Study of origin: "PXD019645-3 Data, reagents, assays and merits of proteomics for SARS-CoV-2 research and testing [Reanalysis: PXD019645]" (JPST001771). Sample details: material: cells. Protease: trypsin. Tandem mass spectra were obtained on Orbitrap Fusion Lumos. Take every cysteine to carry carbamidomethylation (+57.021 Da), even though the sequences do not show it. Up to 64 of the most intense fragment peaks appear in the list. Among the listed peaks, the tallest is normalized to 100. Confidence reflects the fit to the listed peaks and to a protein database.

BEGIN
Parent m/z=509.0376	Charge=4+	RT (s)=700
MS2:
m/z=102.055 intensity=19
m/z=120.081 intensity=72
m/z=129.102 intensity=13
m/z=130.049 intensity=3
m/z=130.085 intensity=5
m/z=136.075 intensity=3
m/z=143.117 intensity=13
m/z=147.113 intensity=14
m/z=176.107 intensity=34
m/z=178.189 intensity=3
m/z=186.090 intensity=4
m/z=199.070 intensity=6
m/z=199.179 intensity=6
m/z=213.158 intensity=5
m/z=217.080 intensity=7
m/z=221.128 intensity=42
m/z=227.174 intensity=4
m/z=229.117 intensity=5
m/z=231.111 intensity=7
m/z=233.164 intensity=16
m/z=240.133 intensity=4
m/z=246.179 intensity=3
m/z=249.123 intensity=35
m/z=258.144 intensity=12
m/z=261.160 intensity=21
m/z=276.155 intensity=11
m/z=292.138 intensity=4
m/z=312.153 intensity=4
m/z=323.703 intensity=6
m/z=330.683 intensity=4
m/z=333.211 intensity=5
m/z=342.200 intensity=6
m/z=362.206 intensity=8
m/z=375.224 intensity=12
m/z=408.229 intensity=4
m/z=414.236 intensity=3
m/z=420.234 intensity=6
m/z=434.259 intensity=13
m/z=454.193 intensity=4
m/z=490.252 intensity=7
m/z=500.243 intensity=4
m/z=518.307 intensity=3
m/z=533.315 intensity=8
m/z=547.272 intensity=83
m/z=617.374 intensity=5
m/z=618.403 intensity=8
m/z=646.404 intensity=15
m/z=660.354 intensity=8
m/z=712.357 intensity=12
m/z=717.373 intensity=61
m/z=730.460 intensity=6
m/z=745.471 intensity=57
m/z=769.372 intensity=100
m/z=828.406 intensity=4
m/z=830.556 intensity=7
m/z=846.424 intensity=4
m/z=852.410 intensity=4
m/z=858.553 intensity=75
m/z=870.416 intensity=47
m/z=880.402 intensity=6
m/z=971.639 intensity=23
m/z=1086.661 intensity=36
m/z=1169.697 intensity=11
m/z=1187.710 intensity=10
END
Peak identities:
* 147.11 = y1
* 276.16 = y2
* 375.22 = y3
* 490.25 = y4
* 547.27 = y5
* 660.35 = y6
* 330.68 = y6++
* 717.37 = y7
* 846.42 = y8
* 420.23 = b4
* 533.32 = b5
* 646.40 = b6
* 323.70 = b6++
* 745.47 = b7
* 858.55 = b8
* 971.64 = b9
* 1086.66 = b10
* 1187.71 = b11
* 129.10 = y1-H2O
* 130.09 = y1-NH3
* 258.14 = y2-H2O
* 828.41 = y8-H2O
* 1169.70 = b11-H2O
* 618.40 = a6
* 830.56 = a8
* 199.07 = DT-H2O internal
* 199.18 = IL-CO internal
* 213.16 = LV internal
* 217.08 = DT internal
* 227.17 = IL internal
* 229.12 = LD internal
* 292.14 = PGH internal
* 342.20 = LLD internal
* 518.31 = PGHIL internal
* 617.37 = PGHILV internal
* 102.06 = imm. E
Peptide call: KPGHILVLLDTEGLGDVEK - 99%
PTMs: none
Elemental formula: C91H153N23O29
Mass error: +0.4 ppm
Share of listed intensity explained: 54%
Cleavages seen: 15 of 18
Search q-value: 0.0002
Precursor neutral mass: 2032.121 Da